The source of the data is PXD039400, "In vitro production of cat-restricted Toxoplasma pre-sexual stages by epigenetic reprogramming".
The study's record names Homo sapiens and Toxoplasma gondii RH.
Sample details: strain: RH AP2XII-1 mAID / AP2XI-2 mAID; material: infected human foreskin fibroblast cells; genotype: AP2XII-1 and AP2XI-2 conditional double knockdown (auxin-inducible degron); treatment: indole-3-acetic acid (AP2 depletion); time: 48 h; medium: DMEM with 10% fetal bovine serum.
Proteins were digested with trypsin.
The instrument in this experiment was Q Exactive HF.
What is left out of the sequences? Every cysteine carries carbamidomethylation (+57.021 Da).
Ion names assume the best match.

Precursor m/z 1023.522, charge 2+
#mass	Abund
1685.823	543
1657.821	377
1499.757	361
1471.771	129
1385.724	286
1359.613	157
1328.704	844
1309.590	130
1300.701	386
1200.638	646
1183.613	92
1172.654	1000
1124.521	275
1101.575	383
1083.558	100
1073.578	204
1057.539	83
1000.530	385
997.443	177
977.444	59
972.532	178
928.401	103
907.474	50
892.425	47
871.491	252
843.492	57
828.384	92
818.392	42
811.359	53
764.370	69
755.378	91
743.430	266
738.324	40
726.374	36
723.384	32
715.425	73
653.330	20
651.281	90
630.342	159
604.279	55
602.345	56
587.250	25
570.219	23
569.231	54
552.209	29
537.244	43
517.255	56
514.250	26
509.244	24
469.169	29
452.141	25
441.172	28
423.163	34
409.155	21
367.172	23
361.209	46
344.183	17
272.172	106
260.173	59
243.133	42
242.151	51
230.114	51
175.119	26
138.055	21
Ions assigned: 361.209: y3 +TQL, 1657.821: y15, 517.255: b4, 630.342: b5 +L, 743.430: b6 +L, 871.491: b7 +Q, 1000.530: b8 +E, 1101.575: b9 +T, 1200.638: b10 +V, 1328.704: b11 +Q, 1385.724: b12 +G, 1499.757: b13 +N, 1685.823: b15 +GE, 242.151: y2-H2O, 243.133: y2-NH3, 344.183: y3-NH3, 828.384: y8-H2O, 1083.558: b9-H2O, 1183.613: b10-NH3, 602.345: a5, 715.425: a6, 843.492: a7, 972.532: a8, 1073.578: a9, 1172.654: a10, 1300.701: a11, 1471.771: a13, 230.114: int. TQ
Best hit: RTMQLLQETVQGNGETQL
Match confidence: 99%
Molecular formula: C84H144N26O31S
Monoisotopic mass: 2045.0212 Da
Matched intensity: 76%
Observed mass: 2045.029 Da
Residues the ladder does not order: R1-M3, G14-E15, T16-L18